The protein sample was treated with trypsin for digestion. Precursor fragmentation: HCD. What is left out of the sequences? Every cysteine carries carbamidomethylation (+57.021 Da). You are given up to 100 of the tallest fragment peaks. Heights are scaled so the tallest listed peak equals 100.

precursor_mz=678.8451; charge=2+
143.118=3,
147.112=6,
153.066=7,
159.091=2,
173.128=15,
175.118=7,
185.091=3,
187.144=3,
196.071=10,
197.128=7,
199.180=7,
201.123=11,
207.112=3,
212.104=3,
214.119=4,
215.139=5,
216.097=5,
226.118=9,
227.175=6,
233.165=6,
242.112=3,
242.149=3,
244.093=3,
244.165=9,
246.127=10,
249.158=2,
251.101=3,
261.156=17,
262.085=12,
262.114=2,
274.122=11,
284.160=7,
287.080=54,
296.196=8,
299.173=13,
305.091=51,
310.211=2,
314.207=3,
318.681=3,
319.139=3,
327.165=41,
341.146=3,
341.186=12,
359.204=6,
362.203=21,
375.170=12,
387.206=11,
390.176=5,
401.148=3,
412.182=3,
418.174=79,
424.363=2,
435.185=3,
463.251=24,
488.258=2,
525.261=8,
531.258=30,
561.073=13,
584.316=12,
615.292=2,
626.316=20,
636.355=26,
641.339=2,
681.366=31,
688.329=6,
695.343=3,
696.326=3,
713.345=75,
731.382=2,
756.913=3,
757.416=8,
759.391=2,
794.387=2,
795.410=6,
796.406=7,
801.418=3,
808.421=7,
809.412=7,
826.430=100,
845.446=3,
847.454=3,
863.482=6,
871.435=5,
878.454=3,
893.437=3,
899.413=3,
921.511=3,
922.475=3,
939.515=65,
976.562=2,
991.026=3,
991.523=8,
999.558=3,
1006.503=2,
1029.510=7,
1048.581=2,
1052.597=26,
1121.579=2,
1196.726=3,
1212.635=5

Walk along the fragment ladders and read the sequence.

Precursor (2+) at m/z 678.8451: neutral mass 1355.676 Da.

y-ion ladder, read starting at the C-terminus, from H2O plus a proton (19.018):
y1 147.112: +128.094 = K
y2 261.156: +114.044 = N
y3 362.203: +101.047 = T
y4 463.251: +101.048 = T
y5 626.316: +163.065 = Y
y6 713.345: +87.029 = S
y7 826.430: +113.085 = L/I
y8 939.515: +113.085 = L/I
y9 1052.597: +113.082 = L/I
y10 1212.635: +160.038 = C(+57.02)
From the last y ion up to MH+: 144.05 = tentatively G + S, order unknown

Take a proton (1.007) as the start and read the b series from the N-terminus:
b? 305.091: +304.084 = an open gap
b? 418.174: +113.083 = L/I
b? 531.258: +113.084 = L/I
b? 731.382: +200.124 = tentatively L/I + S, or T + V, order unknown

Putting the steps together: [gap 144.05]CLLLSYTTNK. This is not a full sequence. Mass does not tell L from I, so L stands for either.

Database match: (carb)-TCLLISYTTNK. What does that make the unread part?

144.05 = (carb)-T (calculated 144.053)
Whole peptide: calculated 1355.676 Da, measured 1355.676.

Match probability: 0.99
Ion assignments: 147.11 [y1], 173.13 [int IS-28], 199.18 [int LL-28], 201.12 [int IS], 216.10 [int TN], 227.18 [int LL], 246.13 [int CL-28], 251.10 [int SY], 261.16 [y2], 274.12 [int CL], 287.08 [b2-18], 296.20 [int LIS-18], 305.09 [b2], 314.21 [int LIS], 362.20 [y3], 387.21 [int CLL], 390.18 [a3], 418.17 [b3], 463.25 [y4], 531.26 [b4], 626.32 [y5], 696.33 [y6-17], 713.35 [y6], 731.38 [b6], 808.42 [y7-18], 826.43 [y7], 921.51 [y8-18], 939.52 [y8], 1052.60 [y9], 1212.64 [y10]